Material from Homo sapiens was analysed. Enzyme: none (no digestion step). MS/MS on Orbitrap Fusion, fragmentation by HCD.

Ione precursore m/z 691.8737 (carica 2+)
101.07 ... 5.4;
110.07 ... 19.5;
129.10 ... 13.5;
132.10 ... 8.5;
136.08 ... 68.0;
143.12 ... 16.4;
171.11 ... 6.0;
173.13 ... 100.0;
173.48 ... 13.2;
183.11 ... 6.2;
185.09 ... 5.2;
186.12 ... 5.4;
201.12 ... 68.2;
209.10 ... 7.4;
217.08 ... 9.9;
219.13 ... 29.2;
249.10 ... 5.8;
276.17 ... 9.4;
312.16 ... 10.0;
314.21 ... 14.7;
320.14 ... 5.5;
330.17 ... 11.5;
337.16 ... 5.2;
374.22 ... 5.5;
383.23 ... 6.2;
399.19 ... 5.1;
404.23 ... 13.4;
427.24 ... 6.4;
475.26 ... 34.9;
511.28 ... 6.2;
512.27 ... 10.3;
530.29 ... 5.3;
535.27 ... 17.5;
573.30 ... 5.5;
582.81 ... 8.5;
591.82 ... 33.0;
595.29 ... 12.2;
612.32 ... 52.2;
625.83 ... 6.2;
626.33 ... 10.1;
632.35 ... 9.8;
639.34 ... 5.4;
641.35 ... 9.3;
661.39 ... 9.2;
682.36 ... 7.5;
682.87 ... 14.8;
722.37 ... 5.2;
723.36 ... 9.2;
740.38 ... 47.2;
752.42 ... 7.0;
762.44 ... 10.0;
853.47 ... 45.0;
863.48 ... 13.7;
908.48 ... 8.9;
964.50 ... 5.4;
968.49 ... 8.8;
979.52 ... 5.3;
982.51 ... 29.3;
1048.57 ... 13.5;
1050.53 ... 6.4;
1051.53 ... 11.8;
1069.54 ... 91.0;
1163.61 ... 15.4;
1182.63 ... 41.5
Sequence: SLLSELQHAQRT
Certainty: 99%
Molecular formula: C58H99N19O20
Calculated monoisotopic mass: 1381.7314 Da
Observed mass: 1381.733 Da
Ions assigned: y2 = 276.17 | y3 = 404.23 | y4 = 475.26 | y5 = 612.32 | y6 = 740.38 | y7 = 853.47 | y7^2 = 427.24 | y8 = 982.51 | y9 = 1069.54 | y9^2 = 535.27 | y10 = 1182.63 | y10^2 = 591.82 | b2 = 201.12 | b3 = 314.21 | b5 = 530.29 | b8 = 908.48 | b9 = 979.52 | b11^2 = 632.35 | y5-NH3 = 595.29 | y6-H2O = 722.37 | y6-NH3 = 723.36 | y8-H2O = 964.50 | y9-H2O = 1051.53 | y10-H2O^2 = 582.81 | b2-H2O = 183.11 | b4-H2O = 383.23 | b5-H2O = 512.27 | a2 = 173.13 | precursor-H2O^2 = 682.87 | int(HA) = 209.10 | int(SE) = 217.08 | int(LSE-H2O) = 312.16 | int(LSE) = 330.17 | int(QHA) = 337.16 | Imm-Q = 101.07 | Imm-H = 110.07